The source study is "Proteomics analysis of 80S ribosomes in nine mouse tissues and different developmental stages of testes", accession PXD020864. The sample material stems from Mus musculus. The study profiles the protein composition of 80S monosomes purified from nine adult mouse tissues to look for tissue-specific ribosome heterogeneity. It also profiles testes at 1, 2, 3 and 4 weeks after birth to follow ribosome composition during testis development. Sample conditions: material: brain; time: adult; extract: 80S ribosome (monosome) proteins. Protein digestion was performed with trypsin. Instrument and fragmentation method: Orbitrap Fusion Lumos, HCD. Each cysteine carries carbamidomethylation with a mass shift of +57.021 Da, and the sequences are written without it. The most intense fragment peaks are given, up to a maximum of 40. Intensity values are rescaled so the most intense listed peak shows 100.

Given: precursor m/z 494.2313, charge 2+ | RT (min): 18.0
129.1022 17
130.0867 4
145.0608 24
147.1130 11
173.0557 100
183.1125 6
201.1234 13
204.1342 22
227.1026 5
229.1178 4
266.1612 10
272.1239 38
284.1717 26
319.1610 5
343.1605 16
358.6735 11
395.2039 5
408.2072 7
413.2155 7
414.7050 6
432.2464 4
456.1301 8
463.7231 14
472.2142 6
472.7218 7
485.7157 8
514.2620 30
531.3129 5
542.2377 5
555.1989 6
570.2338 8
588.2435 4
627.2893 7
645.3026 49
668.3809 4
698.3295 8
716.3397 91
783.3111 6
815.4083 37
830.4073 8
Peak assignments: 173.0557 b1, 716.3397 y6, 645.3026 y5, 272.1239 b2, 815.4083 y7, 514.2620 y4, 284.1717 y2, 145.0608 a1, 129.1022 y1-H2O, 343.1605 b3, 358.6735 y6++, 147.1130 y1, 266.1612 y2-H2O, 698.3295 y6-H2O, 485.7157 precursor-NH3++, 627.2893 y5-H2O, 413.2155 y3, 408.2072 y7++, 395.2039 y3-H2O, 130.0867 y1-NH3
Proposed peptide: [+43.0058]-EVAMTEHK
Assignment confidence: very likely, 90%
Modified residues: carbamylation on the N-terminus | Molecular formula: C40H66N12O15S | Theoretical neutral mass: 986.4491 Da | Mass error: -1.1 ppm | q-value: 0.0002 | Precursor neutral mass: 986.448 Da | Residues the ladder does not order: none